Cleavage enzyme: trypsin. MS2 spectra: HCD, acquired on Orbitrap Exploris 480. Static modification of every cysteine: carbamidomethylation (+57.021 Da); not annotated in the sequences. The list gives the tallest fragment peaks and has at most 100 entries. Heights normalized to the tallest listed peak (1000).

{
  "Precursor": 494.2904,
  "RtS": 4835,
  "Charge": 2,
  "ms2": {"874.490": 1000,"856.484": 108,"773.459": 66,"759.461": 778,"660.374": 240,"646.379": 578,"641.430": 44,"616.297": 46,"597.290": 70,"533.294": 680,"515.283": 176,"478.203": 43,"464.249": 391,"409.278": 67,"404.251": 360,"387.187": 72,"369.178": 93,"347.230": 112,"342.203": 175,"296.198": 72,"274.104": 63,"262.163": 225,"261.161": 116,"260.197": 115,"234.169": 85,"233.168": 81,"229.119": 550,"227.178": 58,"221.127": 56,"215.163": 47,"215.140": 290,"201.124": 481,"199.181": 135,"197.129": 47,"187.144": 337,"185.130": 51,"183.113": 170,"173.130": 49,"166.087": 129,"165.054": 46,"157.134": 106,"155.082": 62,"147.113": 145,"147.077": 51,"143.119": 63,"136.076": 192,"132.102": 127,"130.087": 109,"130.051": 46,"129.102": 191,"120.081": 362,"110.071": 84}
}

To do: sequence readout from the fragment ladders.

Neutral precursor mass: 986.566 Da, from m/z 494.2904 at charge 2+.

y series from the C-terminal end, starting value H2O + H+ (19.018):
y1 147.113: +128.095 = K
y2 260.197: +113.084 = L/I
y3 347.230: +87.033 = S
y4 404.251: +57.021 = G
y5 533.294: +129.043 = E
y6 646.379: +113.085 = L/I
y7 759.461: +113.082 = L/I
y8 874.490: +115.029 = D
From: last y ion; to: whole peptide (MH+); difference: 113.08 = L/I

Beginning at a proton (1.007), read the b ions from the N-terminus:
b2 229.119: +228.112 = a gap, perhaps D + L/I, or E + V, or M + P
b3 342.203: +113.084 = L/I

Peptide: IDLIEGSLK | calculated mass: 986.565 Da. The ladders do not distinguish L from I.

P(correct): 0.99
Fragment matches: y1-H2O (129.102) | y1-NH3 (130.087) | y1 (147.113) | a2 (201.124) | b2 (229.119) | y2 (260.197) | EGS internal (274.104) | b3 (342.203) | y3 (347.230) | IEGS internal (387.187) | y4 (404.251) | y5-H2O (515.283) | y5 (533.294) | y6 (646.379) | y7 (759.461) | y8-H2O (856.484) | y8 (874.490)